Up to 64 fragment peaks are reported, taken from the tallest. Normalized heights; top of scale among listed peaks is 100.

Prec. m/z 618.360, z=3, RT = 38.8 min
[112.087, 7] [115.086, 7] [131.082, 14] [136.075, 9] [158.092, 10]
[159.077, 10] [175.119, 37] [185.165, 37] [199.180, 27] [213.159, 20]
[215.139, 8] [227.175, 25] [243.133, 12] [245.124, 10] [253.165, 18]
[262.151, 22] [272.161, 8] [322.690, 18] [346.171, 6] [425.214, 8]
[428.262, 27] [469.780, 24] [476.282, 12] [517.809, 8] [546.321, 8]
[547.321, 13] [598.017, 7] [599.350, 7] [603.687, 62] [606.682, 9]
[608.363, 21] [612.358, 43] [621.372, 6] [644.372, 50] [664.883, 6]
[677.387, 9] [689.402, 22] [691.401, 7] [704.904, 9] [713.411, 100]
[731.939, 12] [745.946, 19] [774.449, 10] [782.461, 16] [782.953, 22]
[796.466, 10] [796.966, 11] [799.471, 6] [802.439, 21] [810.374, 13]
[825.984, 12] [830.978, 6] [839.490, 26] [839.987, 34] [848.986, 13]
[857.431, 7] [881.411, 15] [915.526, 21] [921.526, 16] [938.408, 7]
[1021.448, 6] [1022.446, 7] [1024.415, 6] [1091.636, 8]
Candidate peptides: {"SALRPSGLRLGTPALTSR": "99%"}
PTMs: none
Calculated monoisotopic mass: 1852.0643 Da
Bond coverage: 13 of 17
From protein: Serine hydroxymethyltransferase, cytosolic (SHMT1, P34896)
Observed mass: 1852.058 Da
Peak assignments: 175.119 y1; 262.151 y2; 476.282 y4; 547.321 y5; 644.372 y6; 322.690 y6++; 802.439 y8; 915.526 y9; 621.372 y12++; 664.883 y13++; 713.411 y14++; 159.077 b2; 272.161 b3; 428.262 b4; 469.780 b9++; 689.402 b14++; 745.946 b15++; 796.466 b16++; 839.987 b17++; 158.092 y1-NH3; 245.124 y2-NH3; 346.171 y3-NH3; 704.904 y14-NH3++; 782.953 y15-NH3++; 839.490 y16-NH3++; 921.526 b9-NH3; 517.809 b10-NH3++; 1091.636 b11-NH3; 546.321 b11-NH3++; 830.978 b17-H2O++; 131.082 a2; 215.139 int. LT; 112.087 imm(R-NH3); 796.966 b16++ isotope

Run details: Species sampled: Homo sapiens. Digested with trypsin. The spectra were recorded with HCD fragmentation.